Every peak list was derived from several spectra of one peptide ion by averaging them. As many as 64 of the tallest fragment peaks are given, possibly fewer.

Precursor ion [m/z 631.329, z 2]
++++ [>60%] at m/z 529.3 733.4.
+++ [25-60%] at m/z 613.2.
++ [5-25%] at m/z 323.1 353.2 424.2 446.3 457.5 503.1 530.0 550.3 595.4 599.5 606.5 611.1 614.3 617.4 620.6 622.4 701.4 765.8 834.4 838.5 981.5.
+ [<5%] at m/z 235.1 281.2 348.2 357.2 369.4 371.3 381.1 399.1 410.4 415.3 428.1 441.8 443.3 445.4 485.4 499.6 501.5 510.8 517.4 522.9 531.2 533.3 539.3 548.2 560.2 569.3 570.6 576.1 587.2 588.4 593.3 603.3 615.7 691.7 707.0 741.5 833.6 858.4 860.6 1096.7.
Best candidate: YFLPIVTFDF 99%
Mods: none | Chemical formula: C66H88N10O15 | Calculated mass: 1260.6431 Da | Share of listed intensity explained: 47% | From protein: Protein arginine N-methyltransferase 2 (rmt2, Q10170) | Position in protein: 348-357 | Stretches of unproven order: Y1-L3, I5-V6
Explained peaks: 281.2 -> y2; 428.1 -> y3; 529.3 -> y4; 741.5 -> y6; 838.5 -> y7; 424.2 -> b3; 733.4 -> b6; 834.4 -> b7; 981.5 -> b8; 1096.7 -> b9; 503.1 -> b4-H2O; 622.4 -> precursor-H2O 2+

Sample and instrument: Derived from Schizosaccharomyces pombe. Fragmentation technique: CID. Low-resolution MS/MS; allow 0.5 m/z on fragment masses.